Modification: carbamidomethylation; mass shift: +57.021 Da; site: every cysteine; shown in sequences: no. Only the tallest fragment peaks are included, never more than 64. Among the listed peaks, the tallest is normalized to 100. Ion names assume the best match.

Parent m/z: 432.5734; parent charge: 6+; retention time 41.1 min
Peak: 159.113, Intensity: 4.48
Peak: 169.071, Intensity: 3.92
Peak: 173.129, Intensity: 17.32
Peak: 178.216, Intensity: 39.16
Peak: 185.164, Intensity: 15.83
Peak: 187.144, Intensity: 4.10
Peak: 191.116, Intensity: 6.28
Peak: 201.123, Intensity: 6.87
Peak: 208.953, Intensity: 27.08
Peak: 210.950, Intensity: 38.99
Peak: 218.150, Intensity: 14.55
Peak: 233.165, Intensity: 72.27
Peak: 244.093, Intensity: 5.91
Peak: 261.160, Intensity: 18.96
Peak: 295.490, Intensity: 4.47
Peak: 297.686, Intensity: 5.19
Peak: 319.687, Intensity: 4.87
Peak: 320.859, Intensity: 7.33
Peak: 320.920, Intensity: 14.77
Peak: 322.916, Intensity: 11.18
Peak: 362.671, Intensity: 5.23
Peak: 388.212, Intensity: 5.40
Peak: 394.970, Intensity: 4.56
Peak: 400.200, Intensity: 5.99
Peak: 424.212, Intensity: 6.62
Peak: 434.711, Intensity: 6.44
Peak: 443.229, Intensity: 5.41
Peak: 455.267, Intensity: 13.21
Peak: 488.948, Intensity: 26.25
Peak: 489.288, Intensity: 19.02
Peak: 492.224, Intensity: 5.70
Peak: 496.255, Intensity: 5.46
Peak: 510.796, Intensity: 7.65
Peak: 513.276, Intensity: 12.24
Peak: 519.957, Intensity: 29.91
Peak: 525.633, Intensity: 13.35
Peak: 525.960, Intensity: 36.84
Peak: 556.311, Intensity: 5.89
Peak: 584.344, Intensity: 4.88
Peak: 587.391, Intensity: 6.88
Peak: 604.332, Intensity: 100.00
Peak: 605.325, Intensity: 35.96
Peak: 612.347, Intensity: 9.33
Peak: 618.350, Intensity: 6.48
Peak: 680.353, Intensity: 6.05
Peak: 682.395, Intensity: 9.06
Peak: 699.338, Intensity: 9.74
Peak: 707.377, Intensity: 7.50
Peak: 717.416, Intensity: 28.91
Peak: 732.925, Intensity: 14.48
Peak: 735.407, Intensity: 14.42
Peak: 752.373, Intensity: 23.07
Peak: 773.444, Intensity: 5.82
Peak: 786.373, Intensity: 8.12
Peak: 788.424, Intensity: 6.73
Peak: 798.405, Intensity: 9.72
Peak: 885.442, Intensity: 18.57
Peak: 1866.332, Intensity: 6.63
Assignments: 218.15 y2 +AK, 587.39 y5 +QLK, 773.44 y7 +AD, 682.40 y12++, 455.27 y12+++, 732.93 y13++ +T, 488.95 y13+++, 612.35 b5, 798.41 b7 +AD, 885.44 b8 +S, 443.23 b8++, 201.12 y2-NH3, 788.42 y14-NH3++, 434.71 b8-NH3++, 605.33 b11-H2O++, 185.16 a2, 513.28 internal LREN
Candidate peptides: {"VLRENADSLQTSLRPHADQLKAK": "90%"}
Modifications: none; Intensity explained: 25%; Neutral mass: 2589.397 Da; Residues whose order the peaks leave open: V1-N5, A6-D7, L9-Q10, S12-H16, A17-D18, Q19-K21, A22-K23

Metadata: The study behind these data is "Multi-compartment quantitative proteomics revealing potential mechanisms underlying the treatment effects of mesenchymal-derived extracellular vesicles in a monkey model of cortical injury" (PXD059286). The sample material stems from Macaca mulatta. The sample: material: depleted plasma; health: cortical injury of primary motor cortex; time: 14 days after injury (before second infusion). The proteins were cleaved with trypsin. Spectra were acquired by HCD fragmentation; the instrument was Orbitrap Fusion Lumos.